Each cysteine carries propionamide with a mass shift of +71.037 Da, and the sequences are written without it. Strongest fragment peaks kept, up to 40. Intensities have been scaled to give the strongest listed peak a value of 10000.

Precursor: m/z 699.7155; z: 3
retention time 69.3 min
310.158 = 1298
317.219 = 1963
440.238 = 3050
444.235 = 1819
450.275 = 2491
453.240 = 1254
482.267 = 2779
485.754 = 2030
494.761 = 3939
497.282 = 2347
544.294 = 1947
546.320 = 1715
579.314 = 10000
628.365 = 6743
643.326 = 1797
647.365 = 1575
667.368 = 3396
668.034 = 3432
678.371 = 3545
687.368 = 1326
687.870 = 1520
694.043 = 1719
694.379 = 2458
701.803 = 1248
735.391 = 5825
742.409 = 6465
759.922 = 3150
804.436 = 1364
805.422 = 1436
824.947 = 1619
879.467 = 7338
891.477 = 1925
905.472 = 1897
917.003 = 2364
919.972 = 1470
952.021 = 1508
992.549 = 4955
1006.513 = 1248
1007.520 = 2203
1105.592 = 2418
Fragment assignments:
ion	m/z
y3	317.219
y8++	440.238
b5	450.275
y10++	546.320
b6	579.314
y6	628.365
y12++	647.365
y19+++	667.368
b13++	678.371
prec-NH3+++	694.043
prec-NH3+++ isotope	694.379
b14++	735.391
y7	742.409
y14++	759.922
b8	804.436
b16-NH3++	824.947
y8	879.467
b9	905.472
y18++	952.021
y9	992.549
b10	1006.513
b11	1105.592
Proposed sequence: PPAALEPQTTVIHNPVDGIK - firm
Modified residues: none
Cleavages seen: 12 of 19
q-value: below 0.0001
Protein match: Calcium/calmodulin-dependent protein kinase type II subunit beta (CAMK2B, Q13554)
Peptide ends: one end was not made by the enzyme
Residues the ladder does not order: A3-L5, P7-Q8, P15-D17, G18-K20

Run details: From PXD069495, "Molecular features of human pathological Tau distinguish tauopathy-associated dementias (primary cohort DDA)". Organism: Homo sapiens. Sample details: material: cerebral cortex; clinical group: chronic traumatic encephalopathy; extract: sarkosyl-insoluble fraction. Digestion of the proteins employed trypsin. Mass spectrometer: timsTOF Pro.